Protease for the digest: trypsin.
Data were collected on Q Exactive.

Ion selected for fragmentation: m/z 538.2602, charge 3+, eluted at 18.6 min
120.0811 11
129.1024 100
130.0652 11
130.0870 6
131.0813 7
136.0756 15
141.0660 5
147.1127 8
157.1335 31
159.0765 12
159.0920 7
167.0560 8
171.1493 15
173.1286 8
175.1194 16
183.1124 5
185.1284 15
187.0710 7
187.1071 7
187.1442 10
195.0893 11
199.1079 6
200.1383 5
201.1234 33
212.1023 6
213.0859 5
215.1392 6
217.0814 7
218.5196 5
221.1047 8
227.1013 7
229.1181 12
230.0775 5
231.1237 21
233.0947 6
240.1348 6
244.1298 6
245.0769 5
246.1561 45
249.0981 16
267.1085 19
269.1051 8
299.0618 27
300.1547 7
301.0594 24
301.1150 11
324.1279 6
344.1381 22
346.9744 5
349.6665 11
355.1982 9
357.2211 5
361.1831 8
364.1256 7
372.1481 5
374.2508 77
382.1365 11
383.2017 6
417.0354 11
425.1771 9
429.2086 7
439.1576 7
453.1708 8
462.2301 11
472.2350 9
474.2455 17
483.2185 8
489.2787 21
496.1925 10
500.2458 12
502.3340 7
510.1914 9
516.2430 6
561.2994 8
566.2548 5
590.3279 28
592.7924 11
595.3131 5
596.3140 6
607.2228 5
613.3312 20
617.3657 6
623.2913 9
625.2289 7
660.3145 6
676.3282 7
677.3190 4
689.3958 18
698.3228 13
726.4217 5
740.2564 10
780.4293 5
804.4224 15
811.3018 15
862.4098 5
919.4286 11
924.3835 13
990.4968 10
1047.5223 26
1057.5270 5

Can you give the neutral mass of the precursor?
Multiplying (m/z − 1.00728) by 3 gives a neutral mass of 1611.759 Da.

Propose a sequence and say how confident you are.
LADEHGWDVTDARK
Conf.: firm, 99%
Next best: none close

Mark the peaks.
y1	147.1127
y3	374.2508
y4	489.2787
y5	590.3279
y6	689.3958
y7	804.4224
y8	990.4968
y9	1047.5223
y10²⁺	592.7924
b2	185.1284
b3	300.1547
b5	566.2548
b8	924.3835
y1-H2O	129.1024
y1-NH3	130.0870
y3-NH3	357.2211
a2	157.1335
int EHG	324.1279
int DEH-H2O	364.1256
int DEH	382.1365
int DEHG	439.1576
int ADEH	453.1708
int HGWD	496.1925
immonium W	159.0920

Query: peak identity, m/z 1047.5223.
The signal at m/z 1047.5223 is annotated y9: the last 9 residues (GWDVTDARK), charge 1+.